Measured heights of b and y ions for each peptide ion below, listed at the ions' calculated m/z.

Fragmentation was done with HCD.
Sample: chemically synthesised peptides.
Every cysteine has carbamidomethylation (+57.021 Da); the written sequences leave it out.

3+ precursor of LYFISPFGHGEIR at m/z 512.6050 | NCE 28
175.119 3 y1
277.155 40 b2
288.203 11 y2
334.677 3 y6++
408.212 8 y7++
424.223 10 b3
456.738 64 y8++
474.267 6 y4
500.254 100 y9++
556.796 28 y10++
611.326 4 y5
630.330 98 y11++
668.347 11 y6
711.862 19 y12++
815.416 5 y7
912.469 23 y8
999.501 21 y9

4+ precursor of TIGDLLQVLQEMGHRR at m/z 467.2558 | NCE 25
215.139 12 b2
387.187 7 b4
393.195 5 y6++
457.225 28 y7++
500.271 28 b5
513.767 64 y8++
563.301 100 y9++
613.356 4 b6
627.330 83 y10++
683.872 22 y11++

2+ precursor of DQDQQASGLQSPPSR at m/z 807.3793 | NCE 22
175.119 4 y1
244.093 13 b2
262.151 1 y2
359.120 7 b3
359.204 7 y3
456.257 100 y4
487.178 12 b4
543.289 44 y5
564.294 1 y11++
615.237 18 b5
628.323 6 y12++
671.347 21 y6
685.837 8 y13++
686.274 19 b6
749.866 2 y14++
773.306 9 b7
784.431 6 y7
830.328 3 b8
841.453 24 y8
928.485 34 y9
943.412 11 b9
999.522 27 y10
1071.470 11 b10
1127.580 12 y11
1158.502 22 b11
1255.639 2 y12
1370.666 2 y13

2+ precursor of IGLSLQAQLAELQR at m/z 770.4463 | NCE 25
171.113 6 b2
175.119 19 y1
284.197 9 b3
303.178 15 y2
371.229 23 b4
416.262 23 y3
429.246 13 y7++
484.313 15 b5
528.793 7 y9++
545.304 40 y4
585.336 5 y10++
612.372 15 b6
616.341 58 y5
628.852 7 y11++
683.409 10 b7
685.394 11 y12++
713.904 8 y13++
729.425 44 y6
811.467 16 b8
857.484 51 y7
924.551 12 b9
928.521 100 y8
1056.580 84 y9
1124.631 8 b11
1169.664 27 y10
1237.715 4 b12
1256.696 26 y11
1365.774 6 b13
1369.780 2 y12
1426.801 2 y13

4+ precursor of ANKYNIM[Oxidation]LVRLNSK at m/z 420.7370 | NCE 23
147.113 4 y1
186.087 6 b2
234.145 1 y2
277.180 1 y7+++
296.148 3 b5++
309.190 2 y5++
314.182 1 b3
326.192 3 y8+++
348.188 1 y3
352.690 2 b6++
358.724 10 y6++
363.886 18 y9+++
401.901 2 y10+++
415.266 53 y7++
426.208 1 b7++
456.255 2 y11+++
461.272 1 y4
477.246 3 b4
488.784 73 y8++
498.954 50 y12+++
511.945 1 b13+++
536.968 100 y13+++
545.326 12 y9++
591.289 13 b5
602.348 8 y10++
617.373 1 y5
683.879 12 y11++
704.373 3 b6
716.441 1 y6
829.525 1 y7

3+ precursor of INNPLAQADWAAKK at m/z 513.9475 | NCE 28
147.113 6 y1
209.145 1 y4++
228.134 40 b2
275.208 3 y2
302.184 4 y5++
342.177 11 b3
346.245 4 y3
359.698 2 y6++
395.216 3 y7++
417.282 6 y4
439.230 4 b4
459.246 3 y8++
494.764 8 y9++
551.306 9 y10++
552.314 4 b5
599.833 100 y11++
603.361 9 y5
623.351 3 b6
656.854 66 y12++
713.875 52 y13++
718.388 7 y6
751.410 1 b7
789.425 11 y7
917.484 8 y8
937.474 1 b9
988.521 13 y9
1101.605 2 y10
1198.658 4 y11

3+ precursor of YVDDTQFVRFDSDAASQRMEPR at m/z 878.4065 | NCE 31
175.119 11 y1
263.139 4 b2
272.172 100 y2
378.166 1 b3
487.745 1 y8++
523.264 59 y9++
532.255 3 y4
624.294 25 y11++
755.341 3 y13++
1051.482 3 b18++
1117.003 1 b19++
1124.537 2 b9
1181.524 50 b20++
1386.632 8 b11
1588.691 7 b13

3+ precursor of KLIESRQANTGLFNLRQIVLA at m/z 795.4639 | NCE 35
203.139 77 y2
242.186 34 b2
355.270 19 b3
599.831 17 b11++
656.373 20 b12++
699.451 26 y6
786.928 25 b14++
907.523 63 y16++
921.521 61 b16++
926.578 31 y8
951.039 37 y17++
985.550 57 b17++
1015.561 53 y18++
1042.092 89 b18++
1072.103 100 y19++
1073.647 38 y9
1091.626 66 b19++
1128.645 71 y20++
1243.752 17 y11

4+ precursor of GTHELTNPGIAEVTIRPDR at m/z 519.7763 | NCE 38
159.076 2 b2
175.119 51 y1
296.135 16 b3
379.219 6 y6++
387.199 15 y3
425.178 30 b4
428.754 30 y7++
441.917 9 y12+++
493.275 24 y8++
528.793 100 y9++
538.262 17 b5
546.278 2 b11++
585.336 57 y10++
613.846 97 y11++
639.310 10 b6
662.373 45 y12++
753.353 16 b7
907.427 7 b9
985.543 1 y8

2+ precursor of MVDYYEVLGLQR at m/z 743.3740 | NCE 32
175.119 11 y1
231.116 29 b2
303.178 9 y2
346.143 63 b3
416.262 7 y3
473.283 56 y4
509.206 6 b4
586.367 42 y5
672.270 1 b5
685.436 43 y6
801.312 4 b6
814.478 77 y7
900.381 1 b7
977.541 90 y8
1140.605 43 y9
1255.632 100 y10
1354.700 8 y11

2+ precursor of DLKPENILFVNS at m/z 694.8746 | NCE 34
106.050 7 y1
220.093 85 y2
229.118 6 b2
319.161 18 y3
349.179 6 b6++
357.213 6 b3
405.721 18 b7++
462.263 14 b8++
466.230 5 y4
535.798 3 b9++
583.309 6 b5
697.352 54 b6
810.436 100 b7
923.520 66 b8
1070.588 34 b9
1160.631 1 y10
1169.656 8 b10

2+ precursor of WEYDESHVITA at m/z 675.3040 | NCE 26
191.103 81 y2
316.129 96 b2
474.180 16 b7++
523.714 37 b8++
580.256 20 b9++
756.389 17 y7
871.416 30 y8
1034.479 100 y9
1046.421 52 b8
1159.505 51 b9
1163.521 18 y10

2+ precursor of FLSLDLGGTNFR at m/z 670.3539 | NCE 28
175.119 21 y1
261.160 50 b2
348.192 26 b3
540.278 11 y10++
576.303 21 b5
651.321 64 y6
764.405 42 y7
879.432 63 y8
992.516 32 y9
1079.548 100 y10

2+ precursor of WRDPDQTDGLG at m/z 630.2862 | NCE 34
189.123 20 y2
246.145 4 y3
335.651 6 b5++
343.188 12 b2
399.680 6 b6++
450.204 5 b7++
458.215 19 b3
536.228 11 b9++
670.294 34 b5
798.353 32 b6
899.401 9 b7
1014.428 28 b8
1071.449 100 b9